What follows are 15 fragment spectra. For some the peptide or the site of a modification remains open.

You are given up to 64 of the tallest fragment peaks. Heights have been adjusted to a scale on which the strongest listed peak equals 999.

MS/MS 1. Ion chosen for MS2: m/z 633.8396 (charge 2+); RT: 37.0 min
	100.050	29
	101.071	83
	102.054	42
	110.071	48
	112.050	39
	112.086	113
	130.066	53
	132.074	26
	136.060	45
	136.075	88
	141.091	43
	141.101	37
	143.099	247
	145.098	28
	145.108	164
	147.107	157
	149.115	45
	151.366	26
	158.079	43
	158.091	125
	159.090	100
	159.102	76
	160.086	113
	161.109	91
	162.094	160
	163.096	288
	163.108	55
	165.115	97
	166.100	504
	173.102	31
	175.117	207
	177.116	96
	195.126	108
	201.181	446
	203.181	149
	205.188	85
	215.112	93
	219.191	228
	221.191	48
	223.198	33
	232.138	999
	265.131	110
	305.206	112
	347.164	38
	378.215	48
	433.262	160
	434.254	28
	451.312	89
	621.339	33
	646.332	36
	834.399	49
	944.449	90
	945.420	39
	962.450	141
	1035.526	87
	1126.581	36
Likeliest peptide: [+304.2054]-QTSWLDGR, 0.99
Mods: an iTRAQ 8-plex tag on the N-terminus; Monoisotopic mass: 1265.6671 Da; Error: -1.9 ppm; Backbone bonds with an ion: 5 of 7; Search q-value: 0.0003
Peak labels: 175.117 = y_1; 232.138 = y_2; 347.164 = y_3; 646.332 = y_5; 834.399 = y_7; 433.262 = b_1; 621.339 = b_3; 1035.526 = b_6; 158.091 = y_1-NH3; 215.112 = y_2-NH3; 101.071 = imm Q; 112.086 = imm R-NH3; 159.090 = imm W

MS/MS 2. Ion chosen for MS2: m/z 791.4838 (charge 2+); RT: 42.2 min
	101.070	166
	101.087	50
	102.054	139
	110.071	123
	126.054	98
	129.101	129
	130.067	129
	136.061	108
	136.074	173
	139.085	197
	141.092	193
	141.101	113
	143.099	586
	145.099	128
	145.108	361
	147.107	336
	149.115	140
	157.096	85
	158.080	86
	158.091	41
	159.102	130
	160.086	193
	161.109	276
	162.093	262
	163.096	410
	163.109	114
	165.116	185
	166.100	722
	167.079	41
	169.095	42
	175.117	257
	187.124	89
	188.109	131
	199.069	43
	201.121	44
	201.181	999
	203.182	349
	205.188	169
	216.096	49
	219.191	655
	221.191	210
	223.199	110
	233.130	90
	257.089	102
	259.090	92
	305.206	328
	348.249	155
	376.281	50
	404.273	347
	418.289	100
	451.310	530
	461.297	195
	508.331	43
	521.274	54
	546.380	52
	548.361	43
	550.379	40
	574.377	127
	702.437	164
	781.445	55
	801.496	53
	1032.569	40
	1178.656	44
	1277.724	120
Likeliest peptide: [+304.2054]-VGLQVC[+57.0215]AVK[+304.2054], 0.90
Mods: an iTRAQ 8-plex tag on the N-terminus, carbamidomethylation on C6 and an iTRAQ 8-plex tag on K9; Monoisotopic mass: 1580.9534 Da; Error: -0.2 ppm; Backbone bonds with an ion: 7 of 8; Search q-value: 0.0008; From protein: 60 kDa heat shock protein homolog 2, mitochondrial (Hsp60C, Q9VMN5)
Peak labels: 451.310 = y_1; 550.379 = y_2; 781.445 = y_4; 404.273 = b_1; 461.297 = b_2; 574.377 = b_3; 702.437 = b_4; 801.496 = b_5; 1032.569 = b_7; 376.281 = a_1; 546.380 = a_3; 101.070 = imm Q; 305.206 = tag ion

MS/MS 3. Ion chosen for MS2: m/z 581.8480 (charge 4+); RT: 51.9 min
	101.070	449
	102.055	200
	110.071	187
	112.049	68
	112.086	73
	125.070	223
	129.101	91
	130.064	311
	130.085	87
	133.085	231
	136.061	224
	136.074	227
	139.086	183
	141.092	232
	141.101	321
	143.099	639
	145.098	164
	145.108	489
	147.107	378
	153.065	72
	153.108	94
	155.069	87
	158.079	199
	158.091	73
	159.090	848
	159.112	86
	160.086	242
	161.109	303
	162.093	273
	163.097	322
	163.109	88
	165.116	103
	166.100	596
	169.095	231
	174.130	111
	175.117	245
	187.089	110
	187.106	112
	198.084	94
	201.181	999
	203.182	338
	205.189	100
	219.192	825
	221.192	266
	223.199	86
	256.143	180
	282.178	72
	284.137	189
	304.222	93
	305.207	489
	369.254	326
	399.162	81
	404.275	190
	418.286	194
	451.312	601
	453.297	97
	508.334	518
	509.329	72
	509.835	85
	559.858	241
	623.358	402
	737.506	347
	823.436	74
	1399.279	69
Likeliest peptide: [+304.2054]-K[+304.2054]PAIVSVDPWDGK[+304.2054], 0.90
Mods: an iTRAQ 8-plex tag on the N-terminus, an iTRAQ 8-plex tag on K1 and an iTRAQ 8-plex tag on K13; Monoisotopic mass: 2323.3668 Da; Error: -1.7 ppm; Backbone bonds with an ion: 6 of 12; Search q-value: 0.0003; From protein: Protein disulfide-isomerase A6 homolog (CaBP1, Q9V438)
Peak labels: 451.312 = y_1; 508.334 = y_2; 623.358 = y_3; 737.506 = b_1; 369.254 = b_1²⁺; 453.297 = b_3²⁺; 509.835 = b_4²⁺; 159.090 = imm W; 305.207 = tag ion

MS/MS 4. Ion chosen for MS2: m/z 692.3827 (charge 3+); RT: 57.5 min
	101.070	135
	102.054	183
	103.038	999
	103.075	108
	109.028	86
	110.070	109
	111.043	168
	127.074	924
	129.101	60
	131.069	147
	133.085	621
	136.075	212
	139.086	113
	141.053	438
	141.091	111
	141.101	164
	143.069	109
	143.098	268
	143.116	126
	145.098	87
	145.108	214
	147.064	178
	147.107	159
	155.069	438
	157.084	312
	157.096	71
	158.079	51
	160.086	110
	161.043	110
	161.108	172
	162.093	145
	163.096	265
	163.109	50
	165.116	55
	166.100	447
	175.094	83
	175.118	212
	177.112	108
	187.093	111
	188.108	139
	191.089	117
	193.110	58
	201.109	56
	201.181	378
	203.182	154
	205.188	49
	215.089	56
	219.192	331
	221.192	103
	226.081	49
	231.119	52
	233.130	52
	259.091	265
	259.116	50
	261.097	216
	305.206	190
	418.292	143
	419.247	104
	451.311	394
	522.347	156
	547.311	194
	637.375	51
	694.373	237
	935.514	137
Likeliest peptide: [+304.2054]-NQFIAGIENFDAK[+304.2054], 0.90
Mods: an iTRAQ 8-plex tag on the N-terminus and an iTRAQ 8-plex tag on K13; Monoisotopic mass: 2074.1309 Da; Error: -2.2 ppm; Backbone bonds with an ion: 7 of 12; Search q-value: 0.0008
Peak labels: 451.311 = y_1; 522.347 = y_2; 637.375 = y_3; 419.247 = b_1; 547.311 = b_2; 694.373 = b_3; 935.514 = b_6; 101.070 = imm Q; 102.054 = imm E

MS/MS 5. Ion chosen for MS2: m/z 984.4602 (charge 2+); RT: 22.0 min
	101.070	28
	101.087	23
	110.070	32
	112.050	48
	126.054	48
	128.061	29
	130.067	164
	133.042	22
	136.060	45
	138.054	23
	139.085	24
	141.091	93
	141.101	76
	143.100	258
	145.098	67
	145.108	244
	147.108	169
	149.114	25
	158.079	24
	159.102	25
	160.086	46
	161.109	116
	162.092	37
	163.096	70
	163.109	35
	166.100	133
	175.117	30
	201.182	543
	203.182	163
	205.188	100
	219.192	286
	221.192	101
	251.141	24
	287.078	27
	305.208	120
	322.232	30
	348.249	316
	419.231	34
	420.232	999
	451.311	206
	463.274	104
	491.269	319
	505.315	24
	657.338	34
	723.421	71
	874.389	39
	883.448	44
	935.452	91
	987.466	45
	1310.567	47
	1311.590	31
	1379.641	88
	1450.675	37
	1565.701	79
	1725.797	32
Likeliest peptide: [+304.2054]-DAPS[+79.9663]C[+57.0215]GIC[+57.0215]GSQK[+304.2054], 0.99
Mods: an iTRAQ 8-plex tag on the N-terminus, phosphorylation on S4, carbamidomethylation on C5, carbamidomethylation on C8 and an iTRAQ 8-plex tag on K12; Monoisotopic mass: 1966.9103 Da; Error: -2.3 ppm; Backbone bonds with an ion: 5 of 11; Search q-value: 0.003
Peak labels: 451.311 = y_1; 723.421 = y_4; 883.448 = y_5; 420.232 = b_1; 491.269 = b_2; 1379.641 = y_10-H3PO4; 1450.675 = y_11-H3PO4; 657.338 = b_4-H3PO4; 874.389 = b_6-H3PO4; 987.466 = b_7-H3PO4; 463.274 = a_2; 935.452 = precursor-H3PO4²⁺; 101.070 = imm Q; 133.042 = imm C(cam); 305.208 = tag ion

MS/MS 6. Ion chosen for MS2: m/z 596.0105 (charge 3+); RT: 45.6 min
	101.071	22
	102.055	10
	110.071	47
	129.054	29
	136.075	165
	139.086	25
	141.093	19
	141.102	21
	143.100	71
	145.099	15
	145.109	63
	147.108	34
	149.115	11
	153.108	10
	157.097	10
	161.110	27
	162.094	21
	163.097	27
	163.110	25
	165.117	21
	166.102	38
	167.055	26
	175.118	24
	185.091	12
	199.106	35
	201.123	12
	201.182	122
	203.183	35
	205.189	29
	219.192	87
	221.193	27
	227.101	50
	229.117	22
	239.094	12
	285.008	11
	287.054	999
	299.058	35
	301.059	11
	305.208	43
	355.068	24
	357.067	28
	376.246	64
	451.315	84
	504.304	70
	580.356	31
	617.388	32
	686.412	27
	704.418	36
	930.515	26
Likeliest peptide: [+304.2054]-AQLSPEYLEK[+304.2054], 0.99
Mods: an iTRAQ 8-plex tag on the N-terminus and an iTRAQ 8-plex tag on K10; Monoisotopic mass: 1785.0134 Da; Error: -2.1 ppm; Backbone bonds with an ion: 7 of 9; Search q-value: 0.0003; From protein: RE21095p (GstE6, Q7JZM3)
Peak labels: 451.315 = y_1; 580.356 = y_2; 376.246 = b_1; 504.304 = b_2; 617.388 = b_3; 704.418 = b_4; 930.515 = b_6; 686.412 = b_4-H2O; 101.071 = imm Q; 102.055 = imm E; 136.075 = imm Y; 305.208 = tag ion

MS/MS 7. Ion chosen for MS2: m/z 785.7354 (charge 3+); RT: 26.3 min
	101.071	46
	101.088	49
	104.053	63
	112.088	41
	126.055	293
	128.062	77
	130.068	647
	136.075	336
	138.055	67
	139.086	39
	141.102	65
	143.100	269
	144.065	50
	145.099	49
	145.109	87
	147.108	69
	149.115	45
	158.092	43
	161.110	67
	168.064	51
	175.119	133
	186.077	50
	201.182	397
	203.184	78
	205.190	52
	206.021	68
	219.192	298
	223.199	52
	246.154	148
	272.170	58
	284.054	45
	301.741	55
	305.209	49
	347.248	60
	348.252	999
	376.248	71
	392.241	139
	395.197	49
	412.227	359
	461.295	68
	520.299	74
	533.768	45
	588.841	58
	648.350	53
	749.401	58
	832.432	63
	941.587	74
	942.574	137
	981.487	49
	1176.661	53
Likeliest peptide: [+304.2054]-SQQTTMTYAPK[+304.2054]PS[+79.9663]AR, 0.85; or [+304.2054]-SQQTTMTY[+79.9663]APK[+304.2054]PSAR, 0.10
The peaks do not settle the modification site.
Mods: an iTRAQ 8-plex tag on the N-terminus, an iTRAQ 8-plex tag on K11 and phosphorylation on S13; Monoisotopic mass: 2354.1915 Da; Error: -3.0 ppm; Backbone bonds with an ion: 7 of 14
Peak labels for the first candidate: 175.119 = y_1; 246.154 = y_2; 392.241 = b_1; 520.299 = b_2; 648.350 = b_3; 749.401 = b_4; 981.487 = b_6; 158.092 = y_1-NH3; 412.227 = y_4-H3PO4; 941.587 = y_6-H3PO4; 832.432 = b_5-H2O; 101.071 = imm Q; 104.053 = imm M; 136.075 = imm Y; 305.209 = tag ion

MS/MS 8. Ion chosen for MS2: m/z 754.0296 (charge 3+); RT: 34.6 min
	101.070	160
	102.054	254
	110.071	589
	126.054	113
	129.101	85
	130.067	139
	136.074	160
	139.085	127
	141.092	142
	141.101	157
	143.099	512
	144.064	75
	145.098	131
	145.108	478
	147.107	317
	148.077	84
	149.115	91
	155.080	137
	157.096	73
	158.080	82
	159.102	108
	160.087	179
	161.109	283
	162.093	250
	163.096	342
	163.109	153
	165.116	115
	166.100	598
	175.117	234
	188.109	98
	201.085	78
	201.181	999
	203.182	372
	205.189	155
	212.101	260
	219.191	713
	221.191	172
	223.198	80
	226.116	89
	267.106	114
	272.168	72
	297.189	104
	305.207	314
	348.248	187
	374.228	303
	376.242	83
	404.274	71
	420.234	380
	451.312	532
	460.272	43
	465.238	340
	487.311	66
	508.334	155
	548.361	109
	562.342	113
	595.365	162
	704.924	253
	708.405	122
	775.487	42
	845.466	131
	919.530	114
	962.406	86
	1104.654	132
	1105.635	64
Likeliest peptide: [+304.2054]-C[+57.0215]PS[+79.9663]ESDLIEHEQK[+304.2054], 0.50; or [+304.2054]-C[+57.0215]PSES[+79.9663]DLIEHEQK[+304.2054], 0.40
The peaks do not settle the modification site.
From protein: Protein hemingway (hmw, Q9VE87)
Peak labels for the first candidate: 451.312 = y_1; 708.405 = y_3; 845.466 = y_4; 465.238 = b_1; 562.342 = y_2-NH3; 962.406 = b_6-H3PO4; 101.070 = imm Q; 102.054 = imm E; 110.071 = imm H

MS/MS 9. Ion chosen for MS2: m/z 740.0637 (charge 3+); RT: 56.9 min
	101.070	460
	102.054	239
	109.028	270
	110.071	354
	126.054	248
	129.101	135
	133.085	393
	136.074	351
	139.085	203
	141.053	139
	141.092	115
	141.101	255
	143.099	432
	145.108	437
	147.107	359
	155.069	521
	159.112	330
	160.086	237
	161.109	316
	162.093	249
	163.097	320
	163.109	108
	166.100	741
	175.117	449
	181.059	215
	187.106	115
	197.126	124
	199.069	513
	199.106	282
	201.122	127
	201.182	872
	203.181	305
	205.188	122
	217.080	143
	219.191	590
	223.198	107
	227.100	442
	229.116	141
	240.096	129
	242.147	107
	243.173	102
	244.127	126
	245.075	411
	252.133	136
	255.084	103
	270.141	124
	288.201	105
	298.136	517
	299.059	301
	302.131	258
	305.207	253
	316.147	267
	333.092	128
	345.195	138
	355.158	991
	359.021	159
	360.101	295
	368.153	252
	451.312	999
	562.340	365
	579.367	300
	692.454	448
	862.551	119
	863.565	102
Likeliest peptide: [+42.0106]-SSVDEDLTPEQIAVLQK[+304.2054], 0.90
Mods: acetylation on the N-terminus and an iTRAQ 8-plex tag on K17; Monoisotopic mass: 2217.1683 Da; Error: +0.4 ppm; Backbone bonds with an ion: 6 of 16; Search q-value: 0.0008; From protein: Troponin C, isoform 3 (TpnC73F, P47949)
Peak labels: 451.312 = y_1; 579.367 = y_2; 692.454 = y_3; 862.551 = y_5; 217.080 = b_2; 316.147 = b_3; 562.340 = y_2-NH3; 199.069 = b_2-H2O; 298.136 = b_3-H2O; 102.054 = a_1; 302.131 = int SVD; 355.158 = int PEQ; 360.101 = int DED; 101.070 = imm Q; 305.207 = tag ion

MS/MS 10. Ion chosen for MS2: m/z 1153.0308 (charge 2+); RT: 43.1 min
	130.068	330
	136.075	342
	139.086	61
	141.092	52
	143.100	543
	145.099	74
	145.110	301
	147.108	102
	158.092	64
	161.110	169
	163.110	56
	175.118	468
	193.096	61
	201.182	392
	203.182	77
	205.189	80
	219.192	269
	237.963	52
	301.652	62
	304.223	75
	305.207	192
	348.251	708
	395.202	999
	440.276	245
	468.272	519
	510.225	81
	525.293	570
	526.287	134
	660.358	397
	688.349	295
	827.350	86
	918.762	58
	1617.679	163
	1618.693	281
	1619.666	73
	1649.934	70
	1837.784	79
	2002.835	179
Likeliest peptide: [+304.2054]-YGYPSETNYVTSEDGYR, 0.90
Mods: an iTRAQ 8-plex tag on the N-terminus; Monoisotopic mass: 2304.0489 Da; Error: -0.8 ppm; Backbone bonds with an ion: 7 of 16; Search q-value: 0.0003
Peak labels: 175.118 = y_1; 395.202 = y_3; 510.225 = y_4; 827.350 = y_7; 1617.679 = y_14; 1837.784 = y_16; 468.272 = b_1; 525.293 = b_2; 688.349 = b_3; 158.092 = y_1-NH3; 440.276 = a_1; 660.358 = a_3; 136.075 = imm Y; 1618.693 = y_14 iso1

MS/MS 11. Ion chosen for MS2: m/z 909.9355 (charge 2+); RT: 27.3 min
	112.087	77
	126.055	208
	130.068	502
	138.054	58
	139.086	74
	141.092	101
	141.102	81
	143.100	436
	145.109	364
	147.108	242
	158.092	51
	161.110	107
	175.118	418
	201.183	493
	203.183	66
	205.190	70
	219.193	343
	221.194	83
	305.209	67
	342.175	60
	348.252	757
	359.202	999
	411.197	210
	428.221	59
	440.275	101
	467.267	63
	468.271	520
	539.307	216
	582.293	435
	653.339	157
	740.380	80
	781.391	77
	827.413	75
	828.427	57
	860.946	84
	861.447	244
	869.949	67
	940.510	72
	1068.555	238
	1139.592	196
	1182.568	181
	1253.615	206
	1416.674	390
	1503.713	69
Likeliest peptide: [+304.2054]-YASNSLQAPGS[+79.9663]PSR, 0.99
Mods: an iTRAQ 8-plex tag on the N-terminus and phosphorylation on S11; Monoisotopic mass: 1817.8616 Da; Error: -2.8 ppm; Backbone bonds with an ion: 9 of 13; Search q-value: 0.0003; From protein: Bent, isoform F (bt, D1YSG0)
Peak labels: 175.118 = y_1; 359.202 = y_3; 468.271 = b_1; 539.307 = b_2; 740.380 = b_4; 827.413 = b_5; 940.510 = b_6; 1068.555 = b_7; 1139.592 = b_8; 158.092 = y_1-NH3; 342.175 = y_3-NH3; 428.221 = y_4-H3PO4; 582.293 = y_6-H3PO4; 653.339 = y_7-H3PO4; 781.391 = y_8-H3PO4; 1182.568 = y_12-H3PO4; 1253.615 = y_13-H3PO4; 440.275 = a_1; 860.946 = precursor-H3PO4²⁺; 112.087 = imm R-NH3; 305.209 = tag ion

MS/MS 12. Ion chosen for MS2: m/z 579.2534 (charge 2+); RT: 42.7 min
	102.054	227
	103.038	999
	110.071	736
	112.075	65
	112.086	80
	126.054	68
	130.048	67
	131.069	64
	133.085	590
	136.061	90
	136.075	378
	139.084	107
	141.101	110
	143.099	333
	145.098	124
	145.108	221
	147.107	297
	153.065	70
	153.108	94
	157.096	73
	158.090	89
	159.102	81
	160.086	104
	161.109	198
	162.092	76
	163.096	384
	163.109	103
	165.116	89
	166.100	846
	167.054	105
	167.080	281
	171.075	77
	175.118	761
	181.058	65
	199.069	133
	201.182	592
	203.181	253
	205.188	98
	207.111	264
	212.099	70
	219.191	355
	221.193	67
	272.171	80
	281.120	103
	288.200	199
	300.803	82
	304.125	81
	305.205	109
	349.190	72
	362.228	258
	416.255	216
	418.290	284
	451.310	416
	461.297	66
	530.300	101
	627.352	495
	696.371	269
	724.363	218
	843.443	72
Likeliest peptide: [+42.0106]-SSFS[+79.9663]PNQLR, 0.98
Mods: acetylation on the N-terminus and phosphorylation on S4; Monoisotopic mass: 1156.4914 Da; Error: +0.7 ppm; Backbone bonds with an ion: 6 of 8; From protein: KAT8 regulatory NSL complex subunit 2 (dgt1, A0A0B4LHU7)
Peak labels: 175.118 = y_1; 288.200 = y_2; 416.255 = y_3; 530.300 = y_4; 627.352 = y_5; 130.048 = b_1; 158.090 = y_1-NH3; 696.371 = y_6-H3PO4; 843.443 = y_7-H3PO4; 199.069 = b_2-H2O; 102.054 = a_1; 112.086 = imm R-NH3

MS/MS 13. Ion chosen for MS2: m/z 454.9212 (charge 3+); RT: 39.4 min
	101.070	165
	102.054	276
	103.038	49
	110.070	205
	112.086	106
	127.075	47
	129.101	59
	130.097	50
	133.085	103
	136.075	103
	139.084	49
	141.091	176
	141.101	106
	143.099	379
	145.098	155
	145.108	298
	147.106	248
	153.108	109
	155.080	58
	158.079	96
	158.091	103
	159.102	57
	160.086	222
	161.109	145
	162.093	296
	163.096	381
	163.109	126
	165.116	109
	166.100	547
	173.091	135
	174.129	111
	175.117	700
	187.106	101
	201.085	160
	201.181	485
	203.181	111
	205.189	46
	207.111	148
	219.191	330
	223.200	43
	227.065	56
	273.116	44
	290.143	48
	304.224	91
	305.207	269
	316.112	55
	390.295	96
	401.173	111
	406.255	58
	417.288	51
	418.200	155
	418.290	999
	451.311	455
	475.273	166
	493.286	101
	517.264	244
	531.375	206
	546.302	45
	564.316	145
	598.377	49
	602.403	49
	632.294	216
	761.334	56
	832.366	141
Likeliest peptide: [+304.2054]-LIAEDVQDR, 0.99
Mods: an iTRAQ 8-plex tag on the N-terminus; Monoisotopic mass: 1361.7457 Da; Error: -2.9 ppm; Backbone bonds with an ion: 8 of 8; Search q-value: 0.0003; From protein: Small ribosomal subunit protein eS1 (RpS3A, P55830)
Peak labels: 175.117 = y_1; 290.143 = y_2; 418.200 = y_3; 517.264 = y_4; 632.294 = y_5; 761.334 = y_6; 832.366 = y_7; 418.290 = b_1; 531.375 = b_2; 602.403 = b_3; 158.091 = y_1-NH3; 273.116 = y_2-NH3; 401.173 = y_3-NH3; 390.295 = a_1; 316.112 = int AED; 101.070 = imm Q; 102.054 = imm E; 112.086 = imm R-NH3; 305.207 = tag ion

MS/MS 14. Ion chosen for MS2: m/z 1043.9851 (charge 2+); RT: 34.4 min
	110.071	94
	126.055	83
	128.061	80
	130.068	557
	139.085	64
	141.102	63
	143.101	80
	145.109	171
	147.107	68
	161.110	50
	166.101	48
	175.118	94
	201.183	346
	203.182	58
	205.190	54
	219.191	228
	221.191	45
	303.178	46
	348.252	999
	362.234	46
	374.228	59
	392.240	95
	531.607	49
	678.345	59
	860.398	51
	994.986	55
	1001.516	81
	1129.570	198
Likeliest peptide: [+304.2054]-SHS[+79.9663]FDQPQVGMSVQR, 0.65; or [+304.2054]-S[+79.9663]HSFDQPQVGMSVQR, 0.25
The peaks do not settle the modification site.
From protein: IP15948p (Dmel\CG32806, Q8IRX1)
Peak labels for the first candidate: 175.118 = y_1; 303.178 = y_2; 1001.516 = y_9; 1129.570 = y_10; 392.240 = b_1; 860.398 = b_5-H3PO4; 994.986 = precursor-H3PO4²⁺; 110.071 = imm H

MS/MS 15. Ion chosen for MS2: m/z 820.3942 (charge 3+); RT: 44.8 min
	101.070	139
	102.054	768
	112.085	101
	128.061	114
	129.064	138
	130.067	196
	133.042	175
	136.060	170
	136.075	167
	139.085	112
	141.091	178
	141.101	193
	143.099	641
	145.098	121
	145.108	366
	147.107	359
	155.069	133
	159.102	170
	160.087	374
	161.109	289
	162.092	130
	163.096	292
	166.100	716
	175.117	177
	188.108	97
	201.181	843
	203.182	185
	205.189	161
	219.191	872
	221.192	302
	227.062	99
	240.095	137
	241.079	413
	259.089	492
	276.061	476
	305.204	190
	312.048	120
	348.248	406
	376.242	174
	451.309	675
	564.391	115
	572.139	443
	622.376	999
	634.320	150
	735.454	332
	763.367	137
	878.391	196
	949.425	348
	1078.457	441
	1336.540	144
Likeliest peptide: [+304.2054]-AEEEDAEEEC[+57.0215]DILGNK[+304.2054], 0.90
Mods: an iTRAQ 8-plex tag on the N-terminus, carbamidomethylation on C10 and an iTRAQ 8-plex tag on K16; Monoisotopic mass: 2458.1631 Da; Error: -0.9 ppm; Backbone bonds with an ion: 10 of 15; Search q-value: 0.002; From protein: peptidylprolyl isomerase (zda, Q7K3D4)
Peak labels: 451.309 = y_1; 622.376 = y_3; 735.454 = y_4; 376.242 = b_1; 634.320 = b_3; 763.367 = b_4; 878.391 = b_5; 949.425 = b_6; 1078.457 = b_7; 1336.540 = b_9; 348.248 = a_1; 102.054 = imm E; 133.042 = imm C(cam)

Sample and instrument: Sample: Drosophila melanogaster. Male reproductive systems (testis, accessory gland, ejaculatory duct and bulb) dissected; proteins extracted, digested, iTRAQ-labelled, phosphopeptides enriched with TiO2; LC-MS/MS on Q Exactive HF. Experimental condition: material: male reproductive system (testis, accessory gland, ejaculatory duct, ejaculatory bulb); extract: TiO2 phosphopeptide enrichment; mixed conditions: Wolbachia wMel-infected and uninfected males, 3 replicates each. Proteins were cut into peptides with trypsin. Run on Q Exactive HF, fragmented with HCD.